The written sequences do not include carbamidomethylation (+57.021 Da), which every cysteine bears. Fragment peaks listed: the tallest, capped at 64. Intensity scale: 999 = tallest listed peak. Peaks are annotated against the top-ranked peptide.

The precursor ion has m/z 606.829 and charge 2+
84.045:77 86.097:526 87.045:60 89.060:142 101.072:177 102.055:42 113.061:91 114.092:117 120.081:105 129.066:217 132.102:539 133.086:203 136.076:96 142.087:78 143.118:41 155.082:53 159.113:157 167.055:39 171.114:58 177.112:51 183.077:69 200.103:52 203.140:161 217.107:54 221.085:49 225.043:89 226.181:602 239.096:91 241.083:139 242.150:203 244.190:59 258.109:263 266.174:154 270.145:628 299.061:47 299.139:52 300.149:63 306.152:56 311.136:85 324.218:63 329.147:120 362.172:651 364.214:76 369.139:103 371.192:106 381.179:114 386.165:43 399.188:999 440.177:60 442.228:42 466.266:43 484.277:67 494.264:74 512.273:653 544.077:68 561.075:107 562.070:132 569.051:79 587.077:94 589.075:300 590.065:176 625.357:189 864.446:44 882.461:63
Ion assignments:
  399.188 b3
  512.273 b4
  270.145 b2
  132.102 y1
  86.097 Imm-L/I
  258.109 int. QE
  129.066 int. AG
  242.150 a2
  625.357 b5
  101.072 Imm-Q
  203.140 y2
  329.147 int. QEA
  114.092 a1
  381.179 b3-H2O
  371.192 a3
  311.136 int. QEA-H2O
  142.087 b1
  84.045 Imm-E-H2O
  494.264 b4-H2O
  484.277 a4
  882.461 b7
  200.103 int. AGA
  864.446 b7-H2O
  386.165 int. QEAG
  442.228 y5-H2O
  102.055 Imm-E
First choice: (+27.99)-IQELLQEAGAL, fairly high
Modifications: formylation on the N-terminus
Molecular formula: C53H89N13O19
Calculated mass: 1211.6398 Da
Cleavages seen: 8 of 10
Protein: Glutaredoxin domain-containing protein (SMACR_03922, A0A8S9A1F4)
Protein positions: 186-196
Organism: Sordaria macrospora
Measured neutral mass: 1211.643 Da
Order not fixed by the main ion series: Q6-E7, A8-G9

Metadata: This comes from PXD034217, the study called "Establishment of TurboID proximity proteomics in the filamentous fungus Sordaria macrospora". Sample: Sordaria macrospora. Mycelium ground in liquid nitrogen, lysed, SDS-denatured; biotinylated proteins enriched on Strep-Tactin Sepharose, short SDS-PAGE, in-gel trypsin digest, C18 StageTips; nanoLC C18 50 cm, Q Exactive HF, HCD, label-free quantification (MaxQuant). Conditions of this sample: material: mycelium; medium: Sordaria Westergaard's medium with 50 nM biotin and 40 mg/L arginine; time: 4 days growth; treatment: biotin boost 10 µM, 30 min; extract: biotin affinity purification (Strep-Tactin). The protease here was trypsin. Note that the instrument was Q Exactive HF. Peaks come from MaxQuant's processed lists, in which most multiply charged fragments are given as 1+.